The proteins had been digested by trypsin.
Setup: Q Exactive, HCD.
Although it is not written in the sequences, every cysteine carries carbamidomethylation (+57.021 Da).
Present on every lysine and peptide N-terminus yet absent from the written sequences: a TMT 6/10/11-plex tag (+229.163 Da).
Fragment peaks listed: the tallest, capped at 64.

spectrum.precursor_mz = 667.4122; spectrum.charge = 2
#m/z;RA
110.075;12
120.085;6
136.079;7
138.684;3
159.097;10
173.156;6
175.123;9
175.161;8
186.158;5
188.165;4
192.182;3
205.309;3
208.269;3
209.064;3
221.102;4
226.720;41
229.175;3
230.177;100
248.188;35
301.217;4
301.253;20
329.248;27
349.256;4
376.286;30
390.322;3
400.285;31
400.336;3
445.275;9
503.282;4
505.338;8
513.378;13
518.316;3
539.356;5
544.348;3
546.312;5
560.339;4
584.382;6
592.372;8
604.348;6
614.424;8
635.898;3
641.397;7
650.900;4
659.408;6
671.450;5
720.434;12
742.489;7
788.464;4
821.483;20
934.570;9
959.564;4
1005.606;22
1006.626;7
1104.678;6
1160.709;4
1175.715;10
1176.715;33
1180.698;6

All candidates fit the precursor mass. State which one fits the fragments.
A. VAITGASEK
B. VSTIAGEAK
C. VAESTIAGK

Answer: A (VAITGASEK).

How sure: 90%
Annotation: cleaved tag 230.177 | b2+ 400.285 | y1+ 376.286 | b1+ 329.248 | y8+ 1005.606 | y6+ 821.483 | a1+ 301.253 | b3+ 513.378 | y5+ 720.434 | y7+ 934.570 | y3+ 592.372 | b4+ 614.424 | y2+ 505.338 | y8+ isotope 1006.626 | b6+ 742.489 | b5+ 671.450